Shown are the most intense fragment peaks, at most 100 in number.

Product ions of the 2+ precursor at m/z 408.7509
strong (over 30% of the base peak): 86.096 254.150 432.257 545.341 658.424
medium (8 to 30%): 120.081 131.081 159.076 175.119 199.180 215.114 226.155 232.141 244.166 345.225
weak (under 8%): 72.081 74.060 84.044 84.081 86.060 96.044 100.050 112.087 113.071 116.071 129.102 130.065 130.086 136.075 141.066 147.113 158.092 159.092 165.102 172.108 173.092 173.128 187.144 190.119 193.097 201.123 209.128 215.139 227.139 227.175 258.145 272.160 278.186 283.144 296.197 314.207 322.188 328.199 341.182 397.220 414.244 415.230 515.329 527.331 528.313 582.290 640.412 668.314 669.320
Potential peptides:
- GTLLSIGR, secure
Chemical formula: C35H65N11O11; Monoisotopic mass: 815.4865 Da; Mass error: +0.9 ppm; Share of listed intensity explained: 82%; Species: Toxoplasma gondii; Precursor neutral mass: 815.487 Da; Stretches of unproven order: G1-T2
Annotated peaks: 175.119 = y(1), 232.141 = y(2), 345.225 = y(3), 432.257 = y(4), 545.341 = y(5), 658.424 = y(6), 159.076 = b(2), 272.160 = b(3), 158.092 = y(1)-NH3, 215.114 = y(2)-NH3, 328.199 = y(3)-NH3, 414.244 = y(4)-H2O, 415.230 = y(4)-NH3, 527.331 = y(5)-H2O, 528.313 = y(5)-NH3, 640.412 = y(6)-H2O, 141.066 = b(2)-H2O, 254.150 = b(3)-H2O, 131.081 = a(2), 244.166 = a(3), 173.128 = internal-LS-CO, 187.144 = internal-TL-CO, 199.180 = internal-LL-CO, 201.123 = internal-LS, 215.139 = internal-TL, 227.175 = internal-LL, 258.145 = internal-SIG, 296.197 = internal-LLS-H2O, 314.207 = internal-LLS, 74.060 = T immonium, 86.096 = L/I immonium, 112.087 = R-NH3 immonium

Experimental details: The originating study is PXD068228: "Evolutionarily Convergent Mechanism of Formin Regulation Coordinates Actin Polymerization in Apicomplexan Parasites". Organism of origin: Toxoplasma gondii ME49. Experimental condition: strain: ME49; extract: in-gel tryptic digest. Digested with trypsin. MS used: Orbitrap Eclipse.